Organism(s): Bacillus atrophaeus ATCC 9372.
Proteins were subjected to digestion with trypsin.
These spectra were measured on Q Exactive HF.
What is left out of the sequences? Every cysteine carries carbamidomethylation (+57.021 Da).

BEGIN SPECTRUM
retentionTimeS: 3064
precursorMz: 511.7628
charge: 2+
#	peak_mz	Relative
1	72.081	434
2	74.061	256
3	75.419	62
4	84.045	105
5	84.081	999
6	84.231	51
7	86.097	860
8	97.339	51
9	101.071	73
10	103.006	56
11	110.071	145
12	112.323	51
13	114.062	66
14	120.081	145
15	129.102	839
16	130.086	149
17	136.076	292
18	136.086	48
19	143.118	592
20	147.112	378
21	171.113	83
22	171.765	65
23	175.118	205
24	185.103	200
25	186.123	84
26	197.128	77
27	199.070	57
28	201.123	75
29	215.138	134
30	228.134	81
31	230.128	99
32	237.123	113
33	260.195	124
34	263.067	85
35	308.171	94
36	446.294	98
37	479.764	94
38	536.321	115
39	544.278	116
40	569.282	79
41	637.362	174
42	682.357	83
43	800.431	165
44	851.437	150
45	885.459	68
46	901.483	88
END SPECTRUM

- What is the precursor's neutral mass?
  1021.511 Da, where the mass equals 2 times (m/z − 1.00728).

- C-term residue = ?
  Lysine, i.e. K.

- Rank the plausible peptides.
  M[Oxidation]DSNISVLK (confidence 98%)

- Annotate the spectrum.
  72.081 is V immonium, 84.081 is K-NH3 immonium, 86.097 is L/I immonium, 129.102 is y1-H2O, 130.086 is y1-NH3, 147.112 is y1, 199.070 is b2-CH4SO, 215.138 is y4-NH3++, 260.195 is y2, 263.067 is b2, 446.294 is y4, 479.764 is precursor-CH4SO++

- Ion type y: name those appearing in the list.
  y1, y2 and y4.